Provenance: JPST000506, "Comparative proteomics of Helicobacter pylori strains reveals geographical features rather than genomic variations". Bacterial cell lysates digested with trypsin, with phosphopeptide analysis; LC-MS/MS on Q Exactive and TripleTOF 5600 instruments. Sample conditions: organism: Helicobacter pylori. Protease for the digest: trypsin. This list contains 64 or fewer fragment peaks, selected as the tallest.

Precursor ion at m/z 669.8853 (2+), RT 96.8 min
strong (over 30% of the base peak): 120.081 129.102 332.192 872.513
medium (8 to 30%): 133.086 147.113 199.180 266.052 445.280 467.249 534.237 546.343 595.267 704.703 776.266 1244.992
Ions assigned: 147.11 = y1; 332.19 = y3; 445.28 = y4; 872.51 = y8; 467.25 = b4; 129.10 = y1-H2O
Best match: (-17.03)-QELILNSIIGQK (highly likely, 90%)
PTMs: cyclisation to pyroglutamate on the N-terminus
Elemental formula: C60H103N15O19
Calculated monoisotopic mass: 1337.7555 Da
Bond coverage: 4 of 11
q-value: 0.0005
Protein: Probable chromosome-partitioning protein ParB (parB, O25758)
Position in protein: 200-211
Species: Helicobacter pylori
Measured neutral mass: 1337.756 Da
Residues whose order the peaks leave open: Q1-I4, L5-I8, G10-Q11